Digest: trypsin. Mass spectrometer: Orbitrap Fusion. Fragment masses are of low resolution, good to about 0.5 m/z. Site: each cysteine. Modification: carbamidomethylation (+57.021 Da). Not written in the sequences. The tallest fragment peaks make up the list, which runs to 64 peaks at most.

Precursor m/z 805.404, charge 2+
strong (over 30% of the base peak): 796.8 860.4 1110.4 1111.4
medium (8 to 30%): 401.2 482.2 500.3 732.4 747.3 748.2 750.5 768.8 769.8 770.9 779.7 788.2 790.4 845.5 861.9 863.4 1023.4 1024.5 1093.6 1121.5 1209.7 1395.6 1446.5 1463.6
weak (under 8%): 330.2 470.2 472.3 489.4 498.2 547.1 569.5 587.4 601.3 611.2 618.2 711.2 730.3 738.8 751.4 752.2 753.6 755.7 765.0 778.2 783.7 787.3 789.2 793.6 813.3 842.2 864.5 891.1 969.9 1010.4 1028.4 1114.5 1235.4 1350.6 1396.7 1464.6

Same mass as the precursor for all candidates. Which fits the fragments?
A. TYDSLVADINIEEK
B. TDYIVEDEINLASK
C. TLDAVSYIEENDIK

C, i.e. TLDAVSYIEENDIK. Matched b and y ion counts: 3 for A, 1 for B and 18 for C.

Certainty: 99%
Fragment annotation: 330.2 b3, 401.2 b4, 482.2 b5-H2O, 489.4 y4, 500.3 b5, 587.4 b6, 601.3 y5-NH3, 618.2 y5, 730.3 y6-NH3, 732.4 b7-H2O, 747.3 y6, 748.2 y6 isotope, 750.5 b7, 845.5 b8-H2O, 860.4 y7, 863.4 b8, 864.5 b8 isotope, 1023.4 y8, 1024.5 y8 isotope, 1093.6 a10 or y9-NH3, 1110.4 y9, 1111.4 y9 isotope, 1121.5 b10, 1209.7 y10, 1235.4 b11, 1350.6 b12, 1395.6 y12, 1396.7 y12 isotope, 1446.5 b13-NH3, 1463.6 b13, 1464.6 b13 isotope